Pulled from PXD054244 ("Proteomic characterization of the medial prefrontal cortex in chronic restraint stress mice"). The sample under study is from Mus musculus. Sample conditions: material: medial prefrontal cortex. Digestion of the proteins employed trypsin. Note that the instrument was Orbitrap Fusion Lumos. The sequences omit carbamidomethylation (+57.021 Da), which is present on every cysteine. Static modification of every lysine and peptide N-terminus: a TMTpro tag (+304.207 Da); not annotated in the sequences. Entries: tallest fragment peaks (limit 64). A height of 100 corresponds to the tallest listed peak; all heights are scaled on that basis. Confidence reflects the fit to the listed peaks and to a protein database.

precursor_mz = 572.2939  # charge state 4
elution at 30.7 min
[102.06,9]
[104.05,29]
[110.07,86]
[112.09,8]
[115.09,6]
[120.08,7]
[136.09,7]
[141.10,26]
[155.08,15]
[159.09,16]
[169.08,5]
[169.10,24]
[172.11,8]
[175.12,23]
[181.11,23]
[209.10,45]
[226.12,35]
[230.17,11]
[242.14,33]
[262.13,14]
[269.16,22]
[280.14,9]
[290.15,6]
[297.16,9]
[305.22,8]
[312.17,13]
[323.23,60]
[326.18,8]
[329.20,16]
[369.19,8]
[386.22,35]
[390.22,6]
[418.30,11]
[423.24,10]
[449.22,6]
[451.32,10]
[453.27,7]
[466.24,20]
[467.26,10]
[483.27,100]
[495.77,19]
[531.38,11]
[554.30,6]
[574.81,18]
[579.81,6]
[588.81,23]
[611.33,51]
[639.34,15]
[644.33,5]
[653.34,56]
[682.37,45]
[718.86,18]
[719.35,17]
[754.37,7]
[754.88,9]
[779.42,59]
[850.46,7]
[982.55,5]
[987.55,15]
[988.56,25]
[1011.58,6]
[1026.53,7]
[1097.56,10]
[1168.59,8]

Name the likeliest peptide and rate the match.
HAAYSVGWEMAPAGAPGPGR - secure

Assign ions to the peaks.
102.06: imm E
104.05: imm M
110.07: imm H
112.09: imm R-NH3
141.10: int(AP-CO)
155.08: int(PG)
159.09: imm W
169.10: int(AP)
175.12: y1
226.12: int(PAG)
242.14: y5++
297.16: int(APAG)
305.22: cleaved tag
312.17: y3-NH3
329.20: y3
369.19: y4-NH3
386.22: y4
390.22: y9++
466.24: y5-NH3
467.26: b6++
483.27: y5
495.77: b7++
554.30: y6
579.81: b8-H2O++
588.81: b8++
611.33: y7
644.33: b9-H2O++
653.34: b9++
682.37: y8
718.86: b10++
754.37: b11++
779.42: y9
850.46: y10

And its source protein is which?
Immunoglobulin superfamily member 8 (Igsf8, Q8R366), residues 336 to 355.

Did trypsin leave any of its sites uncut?
No, none.

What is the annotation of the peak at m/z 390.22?
It is y9++ at m/z 390.22: the last 9 residues (PAGAPGPGR), charge 2+.